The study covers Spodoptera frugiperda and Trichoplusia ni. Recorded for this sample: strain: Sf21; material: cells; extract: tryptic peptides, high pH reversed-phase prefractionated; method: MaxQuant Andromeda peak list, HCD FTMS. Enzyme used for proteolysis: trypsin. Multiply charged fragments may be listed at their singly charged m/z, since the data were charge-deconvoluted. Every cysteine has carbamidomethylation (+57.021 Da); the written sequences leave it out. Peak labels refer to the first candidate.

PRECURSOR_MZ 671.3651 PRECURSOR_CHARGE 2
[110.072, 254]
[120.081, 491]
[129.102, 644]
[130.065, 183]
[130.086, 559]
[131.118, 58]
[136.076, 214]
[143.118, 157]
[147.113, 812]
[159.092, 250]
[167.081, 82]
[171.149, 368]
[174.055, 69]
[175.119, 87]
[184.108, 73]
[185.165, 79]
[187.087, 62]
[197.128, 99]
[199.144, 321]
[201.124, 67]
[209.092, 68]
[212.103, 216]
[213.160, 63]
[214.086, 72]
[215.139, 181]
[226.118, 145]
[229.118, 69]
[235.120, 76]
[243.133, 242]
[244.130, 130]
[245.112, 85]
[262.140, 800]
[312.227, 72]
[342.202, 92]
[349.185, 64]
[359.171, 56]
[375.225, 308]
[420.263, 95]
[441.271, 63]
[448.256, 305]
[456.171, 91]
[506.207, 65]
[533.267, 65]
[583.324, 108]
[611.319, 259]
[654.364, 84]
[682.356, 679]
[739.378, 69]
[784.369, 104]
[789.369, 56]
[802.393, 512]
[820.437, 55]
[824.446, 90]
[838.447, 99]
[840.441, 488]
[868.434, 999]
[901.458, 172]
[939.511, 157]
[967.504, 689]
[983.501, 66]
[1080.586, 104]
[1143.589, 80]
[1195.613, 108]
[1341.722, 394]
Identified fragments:
y(1): 147.11
y(7): 802.39
y(8): 901.46
y(10): 1143.59
b(2): 199.14
b(3): 312.23
b(4): 441.27
b(11): 1195.61
y(1)-H2O: 129.10
y(1)-NH3: 130.09
a(2): 171.15
precursor: 1341.72
internal VLE: 342.20
internal PNED: 456.17
Assignment: VVLEVPNEDSLK
P(correct): 90%
Other contenders: none
Precursor mass error: -2.3 ppm | Intensity explained: 31% | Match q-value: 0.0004 | Precursor neutral mass: 1340.716 Da | Residues whose order the peaks leave open: P6-L11